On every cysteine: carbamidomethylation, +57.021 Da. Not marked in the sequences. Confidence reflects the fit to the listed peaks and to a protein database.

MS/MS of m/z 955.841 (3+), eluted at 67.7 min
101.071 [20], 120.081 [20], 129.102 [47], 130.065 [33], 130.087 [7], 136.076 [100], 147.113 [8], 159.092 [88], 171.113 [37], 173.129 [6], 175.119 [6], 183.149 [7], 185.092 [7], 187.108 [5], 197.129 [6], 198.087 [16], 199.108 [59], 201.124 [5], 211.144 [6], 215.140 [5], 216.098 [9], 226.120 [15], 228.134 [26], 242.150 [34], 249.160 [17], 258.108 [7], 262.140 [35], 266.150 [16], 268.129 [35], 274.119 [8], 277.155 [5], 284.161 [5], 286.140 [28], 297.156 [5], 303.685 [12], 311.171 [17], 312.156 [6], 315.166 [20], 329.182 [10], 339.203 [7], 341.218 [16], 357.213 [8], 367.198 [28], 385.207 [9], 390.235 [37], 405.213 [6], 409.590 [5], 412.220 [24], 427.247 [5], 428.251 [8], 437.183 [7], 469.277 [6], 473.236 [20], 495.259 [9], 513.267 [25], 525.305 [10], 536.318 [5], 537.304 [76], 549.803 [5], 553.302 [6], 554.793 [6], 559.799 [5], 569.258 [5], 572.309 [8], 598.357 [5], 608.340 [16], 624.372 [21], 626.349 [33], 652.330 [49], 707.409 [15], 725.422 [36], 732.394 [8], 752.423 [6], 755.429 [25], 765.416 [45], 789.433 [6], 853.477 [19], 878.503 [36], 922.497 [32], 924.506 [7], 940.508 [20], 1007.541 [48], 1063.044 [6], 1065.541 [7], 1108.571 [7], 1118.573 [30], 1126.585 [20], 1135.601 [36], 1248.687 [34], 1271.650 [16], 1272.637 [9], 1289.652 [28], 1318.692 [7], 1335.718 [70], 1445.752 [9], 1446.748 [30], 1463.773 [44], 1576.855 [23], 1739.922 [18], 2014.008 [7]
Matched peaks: 101.071 immonium Q, 120.081 immonium F, 129.102 y(1)-H2O, 130.087 y(1)-NH3, 136.076 immonium Y, 147.113 y(1), 159.092 immonium W, 171.113 a(2), 173.129 internal-SL-CO, 185.092 internal-PS, 187.108 y(3)-NH3++, 198.087 internal-QS-H2O, 199.108 b(2), 201.124 internal-SL, 216.098 internal-QS, 228.134 internal-VQ, 242.150 internal-QL, 249.160 internal-YI-CO, 258.108 internal-QE, 262.140 y(2), 266.150 internal-PSV-H2O, 268.129 b(3)-H2O, 274.119 internal-SW, 277.155 internal-YI, 284.161 internal-PSV, 286.140 b(3), 297.156 internal-SVQ-H2O, 311.171 internal-IQS-H2O, 315.166 internal-SVQ, 329.182 internal-IQS, 341.218 internal-VQL, 357.213 a(4), 367.198 b(4)-H2O, 385.207 b(4), 390.235 y(3), 405.213 internal-YIQ, 412.220 internal-PSVQ, 428.251 internal-SVQL, 437.183 internal-SWY, 469.277 internal-QLVQ, 495.259 b(5)-H2O, 513.267 b(5), 525.305 internal-PSVQL, 537.304 y(4), 598.357 a(6), 608.340 b(6)-H2O, 624.372 internal-PSVQLV, 626.349 b(6), 652.330 y(5), 707.409 b(7)-H2O, 725.422 b(7), 732.394 y(12)++, 765.416 y(6), 853.477 b(8), 878.503 y(7), 922.497 b(9)-H2O, 940.508 b(9), 1007.541 y(8), 1108.571 b(10)-H2O, 1118.573 y(9)-NH3, 1126.585 b(10), 1135.601 y(9), 1248.687 y(10), 1271.650 b(11)-H2O, 1272.637 b(11)-NH3, 1289.652 b(11), 1318.692 y(11)-NH3, 1335.718 y(11), 1445.752 y(12)-H2O, 1446.748 y(12)-NH3, 1463.773 y(12), 1576.855 y(13), 1739.922 y(14)
Best match: TPSVQLVQSWYIQSLQELLDFKDK (0.98)
Mods: none; Molecular formula: C132H205N31O40; Explained intensity: 88%; Bond coverage: 22 of 23; Observed mass: 2864.501 Da; Stretches of unproven order: T1-P2

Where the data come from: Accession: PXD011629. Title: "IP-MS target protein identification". Cleavage enzyme: trypsin. The peptide ions were fragmented by HCD.